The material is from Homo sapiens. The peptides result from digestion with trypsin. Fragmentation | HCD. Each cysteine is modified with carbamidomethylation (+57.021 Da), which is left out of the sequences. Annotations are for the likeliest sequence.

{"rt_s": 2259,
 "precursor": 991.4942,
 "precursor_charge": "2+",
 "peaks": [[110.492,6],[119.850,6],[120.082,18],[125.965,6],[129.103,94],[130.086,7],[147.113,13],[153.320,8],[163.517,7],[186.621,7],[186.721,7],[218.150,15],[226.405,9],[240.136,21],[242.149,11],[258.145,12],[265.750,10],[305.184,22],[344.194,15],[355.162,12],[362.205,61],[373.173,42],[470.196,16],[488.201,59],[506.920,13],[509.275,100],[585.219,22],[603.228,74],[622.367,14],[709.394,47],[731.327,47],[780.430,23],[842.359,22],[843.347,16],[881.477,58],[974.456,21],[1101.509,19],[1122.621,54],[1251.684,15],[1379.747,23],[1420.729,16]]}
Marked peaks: 147.113 -> y1 | 218.150 -> y2 | 305.184 -> y3 | 362.205 -> y4 | 509.275 -> y5 | 709.394 -> y7 | 780.430 -> y8 | 881.477 -> y9 | 1122.621 -> y11 | 1379.747 -> y13 | 258.145 -> b2 | 373.173 -> b3 | 488.201 -> b4 | 603.228 -> b5 | 731.327 -> b6 | 1101.509 -> b9 | 129.103 -> y1-18 | 130.086 -> y1-17 | 344.194 -> y4-18 | 240.136 -> b2-18 | 355.162 -> b3-18 | 470.196 -> b4-18 | 585.219 -> b5-18 | 842.359 -> b7-18 | 843.347 -> b7-17 | 242.149 -> int LQ | 120.082 -> imm. F
Rank 1: KEDDDKELQTASIFGSAK [99%]
Calculated mass: 1980.9640 Da; Precursor mass error: +5.0 ppm; Intensity explained: 86%; Backbone bonds with an ion: 14 of 17; Protein: Twinkle mtDNA helicase (TWNK, Q96RR1); Protein's organism: Homo sapiens; Measured neutral mass: 1980.974 Da; Order not shown by the fragments: K1-E2, L8-Q9, S12-I13